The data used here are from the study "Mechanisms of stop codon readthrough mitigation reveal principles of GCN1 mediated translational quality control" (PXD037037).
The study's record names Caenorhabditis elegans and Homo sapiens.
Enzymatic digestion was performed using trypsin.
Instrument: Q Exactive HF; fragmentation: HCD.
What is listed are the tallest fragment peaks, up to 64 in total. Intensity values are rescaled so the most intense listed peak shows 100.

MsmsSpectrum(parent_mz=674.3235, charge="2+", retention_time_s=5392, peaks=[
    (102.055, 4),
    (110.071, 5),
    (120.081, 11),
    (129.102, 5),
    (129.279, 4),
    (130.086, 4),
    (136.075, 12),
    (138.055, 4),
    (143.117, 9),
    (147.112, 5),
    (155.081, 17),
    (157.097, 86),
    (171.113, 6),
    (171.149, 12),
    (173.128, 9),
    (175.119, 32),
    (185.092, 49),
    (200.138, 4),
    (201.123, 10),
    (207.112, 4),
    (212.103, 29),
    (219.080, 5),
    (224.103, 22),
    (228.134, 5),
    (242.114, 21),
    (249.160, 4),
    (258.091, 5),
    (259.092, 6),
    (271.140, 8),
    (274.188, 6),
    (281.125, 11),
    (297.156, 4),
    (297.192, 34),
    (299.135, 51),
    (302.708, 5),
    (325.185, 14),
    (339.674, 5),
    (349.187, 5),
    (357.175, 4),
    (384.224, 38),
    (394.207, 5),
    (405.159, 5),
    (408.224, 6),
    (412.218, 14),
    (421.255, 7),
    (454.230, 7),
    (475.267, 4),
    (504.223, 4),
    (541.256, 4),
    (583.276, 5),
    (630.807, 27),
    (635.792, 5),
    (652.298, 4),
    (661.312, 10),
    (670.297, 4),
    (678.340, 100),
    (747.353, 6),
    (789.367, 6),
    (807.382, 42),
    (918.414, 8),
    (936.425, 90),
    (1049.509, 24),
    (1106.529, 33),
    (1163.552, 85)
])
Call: SPGGIEEPC(+57.02)FVR
Chance of being right: 99%
Modifications: carbamidomethylation on C9 | Elemental formula: C58H90N16O19S | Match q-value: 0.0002 | Protein's organism: Caenorhabditis elegans
Interpreted peaks: 175.12 (y1+); 274.19 (y2+); 421.26 (y3+); 678.34 (y5+); 807.38 (y6+); 936.43 (y7+); 1049.51 (y8+); 1106.53 (y9+); 1163.55 (y10+); 630.81 (y11++); 185.09 (b2+); 242.11 (b3+); 299.14 (b4+); 412.22 (b5+); 541.26 (b6+); 661.31 (y5-NH3+); 789.37 (y6-H2O+); 918.41 (y7-H2O+); 224.10 (b3-H2O+); 281.13 (b4-H2O+); 394.21 (b5-H2O+); 652.30 (b7-H2O+); 157.10 (a2+); 271.14 (a4+); 384.22 (a5+); 143.12 (internal-GI-CO); 155.08 (internal-PG); 171.11 (internal-GI); 212.10 (internal-PGG); 228.13 (internal-GGI); 258.09 (internal-PC(+57.02)); 259.09 (internal-EE); 325.19 (internal-PGGI); 357.18 (internal-GGIE); 405.16 (internal-PC(+57.02)F); 454.23 (internal-PGGIE); 583.28 (internal-PGGIEE); 102.06 (immonium E); 120.08 (immonium F)